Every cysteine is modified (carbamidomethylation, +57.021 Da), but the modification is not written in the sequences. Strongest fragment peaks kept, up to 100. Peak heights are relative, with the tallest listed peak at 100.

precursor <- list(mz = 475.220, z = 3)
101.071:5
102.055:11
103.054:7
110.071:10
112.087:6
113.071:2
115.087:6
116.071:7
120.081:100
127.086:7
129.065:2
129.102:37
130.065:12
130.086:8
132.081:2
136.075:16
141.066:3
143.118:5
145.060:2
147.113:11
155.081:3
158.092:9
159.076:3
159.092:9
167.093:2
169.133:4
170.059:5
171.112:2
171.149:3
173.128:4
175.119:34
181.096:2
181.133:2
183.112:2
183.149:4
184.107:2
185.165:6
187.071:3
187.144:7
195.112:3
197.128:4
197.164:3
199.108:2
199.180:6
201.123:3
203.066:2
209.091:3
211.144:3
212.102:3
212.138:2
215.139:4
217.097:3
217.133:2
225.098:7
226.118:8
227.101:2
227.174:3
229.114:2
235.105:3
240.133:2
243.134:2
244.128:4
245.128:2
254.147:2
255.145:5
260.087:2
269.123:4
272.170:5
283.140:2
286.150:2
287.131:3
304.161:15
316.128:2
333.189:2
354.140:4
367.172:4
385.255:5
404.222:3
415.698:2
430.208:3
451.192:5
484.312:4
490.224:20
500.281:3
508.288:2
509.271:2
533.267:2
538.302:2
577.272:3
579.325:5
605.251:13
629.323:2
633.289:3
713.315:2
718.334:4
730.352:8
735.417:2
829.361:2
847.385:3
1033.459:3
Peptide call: FDKWELDGEER
Probability correct: 99%
Modifications: none
Cleavages seen: 7 of 10
Measured neutral mass: 1422.638 Da
Assigned peaks: 120.08 [imm F]; 175.12 [y1]; 490.22 [y4]; 304.16 [y2]; 605.25 [y5]; 102.06 [imm E]; 159.09 [imm W]; 158.09 [y1-NH3]; 112.09 [imm R-NH3]; 718.33 [y6]; 235.11 [a2]; 847.39 [y7]; 430.21 [DKW internal]; 1033.46 [y8]; 287.13 [y2-NH3]; 577.27 [b4]; 286.15 [y2-H2O]; 829.36 [y7-H2O]

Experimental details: Digestion of the proteins employed trypsin. The technique used to fragment the peptides was HCD.